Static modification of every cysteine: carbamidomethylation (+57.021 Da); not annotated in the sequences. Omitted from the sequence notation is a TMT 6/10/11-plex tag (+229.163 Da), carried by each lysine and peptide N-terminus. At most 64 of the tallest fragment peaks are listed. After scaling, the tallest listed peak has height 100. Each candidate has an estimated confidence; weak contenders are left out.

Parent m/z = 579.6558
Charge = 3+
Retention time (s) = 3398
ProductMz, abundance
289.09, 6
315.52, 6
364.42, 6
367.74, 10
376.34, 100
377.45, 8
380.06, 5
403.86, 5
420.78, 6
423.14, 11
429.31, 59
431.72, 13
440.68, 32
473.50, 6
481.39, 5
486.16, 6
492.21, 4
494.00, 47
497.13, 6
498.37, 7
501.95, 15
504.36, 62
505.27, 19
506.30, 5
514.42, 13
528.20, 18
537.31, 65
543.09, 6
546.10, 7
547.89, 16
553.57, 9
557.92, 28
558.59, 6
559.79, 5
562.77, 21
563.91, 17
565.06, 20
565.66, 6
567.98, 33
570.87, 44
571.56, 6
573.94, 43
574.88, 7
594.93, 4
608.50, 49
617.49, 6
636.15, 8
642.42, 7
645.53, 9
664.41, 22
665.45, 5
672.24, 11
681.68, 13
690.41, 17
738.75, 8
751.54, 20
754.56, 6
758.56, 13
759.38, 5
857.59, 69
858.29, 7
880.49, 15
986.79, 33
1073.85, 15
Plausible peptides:
  LSSQLVESCQK | 0.99
Modifications: only the fixed ones; Elemental formula: C68[13C]8H131N17[15N]2O24S; Precursor error: -5.1 ppm; Explained intensity: 57%; Cleavages seen: 6 of 10; Measured neutral mass: 1735.946 Da; Residues whose order the peaks leave open: L1-L5
Annotated peaks:
  376.34 y1
  377.45 y1 iso1
  429.31 b6^2
  440.68 y5^2
  481.39 y6-18^2
  494.00 b7^2
  504.36 y2
  505.27 y2 iso1
  537.31 b8^2
  573.94 p-18^3
  608.50 b9-18^2
  645.53 b4 or y9-18^2
  664.41 y3
  665.45 y3 iso1
  681.68 b10^2
  751.54 y4
  758.56 b5
  759.38 b5 iso1
  857.59 b6
  880.49 y5

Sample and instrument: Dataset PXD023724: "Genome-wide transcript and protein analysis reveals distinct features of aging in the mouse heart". The sample analysed here came from Mus musculus. Proteins were subjected to digestion with trypsin. The instrument in this experiment was Orbitrap Fusion; ions were fragmented by CID. Fragment tolerance: 0.5 m/z.